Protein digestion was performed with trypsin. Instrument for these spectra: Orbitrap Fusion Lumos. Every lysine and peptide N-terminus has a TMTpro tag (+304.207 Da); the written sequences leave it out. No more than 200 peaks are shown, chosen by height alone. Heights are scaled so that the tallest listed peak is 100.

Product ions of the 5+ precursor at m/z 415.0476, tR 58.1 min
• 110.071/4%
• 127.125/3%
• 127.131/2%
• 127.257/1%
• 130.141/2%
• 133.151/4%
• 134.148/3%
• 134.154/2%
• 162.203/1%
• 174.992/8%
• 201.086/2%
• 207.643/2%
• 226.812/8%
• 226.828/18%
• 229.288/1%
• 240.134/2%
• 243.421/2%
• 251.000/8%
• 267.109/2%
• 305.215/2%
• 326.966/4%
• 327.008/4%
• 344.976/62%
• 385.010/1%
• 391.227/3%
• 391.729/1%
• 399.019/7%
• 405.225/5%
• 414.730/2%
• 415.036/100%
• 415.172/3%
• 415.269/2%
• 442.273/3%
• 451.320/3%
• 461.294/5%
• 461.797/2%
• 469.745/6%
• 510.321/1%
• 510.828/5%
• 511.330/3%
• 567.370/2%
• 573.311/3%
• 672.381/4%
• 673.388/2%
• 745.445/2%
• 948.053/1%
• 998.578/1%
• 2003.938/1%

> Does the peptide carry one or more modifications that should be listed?
No, none to report.

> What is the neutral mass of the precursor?
(m/z − 1.00728) × 5 = 2070.202 Da.

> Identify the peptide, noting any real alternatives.
HMVHELVSNLRK - confident

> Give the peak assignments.
110.071 H immonium, 127.125 reporter ion, 127.131 reporter ion, 130.141 reporter ion, 133.151 reporter ion, 134.148 reporter ion, 134.154 reporter ion, 305.215 intact tag, 405.225 b4²⁺, 442.273 b1, 451.320 y1, 461.294 y5²⁺, 461.797 y5²⁺ 13C, 469.745 b5²⁺, 510.828 y6²⁺, 511.330 y6²⁺ 13C, 567.370 y7²⁺, 573.311 b2, 672.381 b3, 673.388 b3 13C

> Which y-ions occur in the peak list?
y1, y5, y6 and y7.

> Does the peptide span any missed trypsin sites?
Missed cleavage count: 1; located after R11.

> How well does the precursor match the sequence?
The theoretical m/z is 415.0476, which gives an error of -0.1 ppm.

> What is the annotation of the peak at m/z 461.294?
It is y5²⁺ at m/z 461.294: the last 5 residues (SNLRK), charge 2+.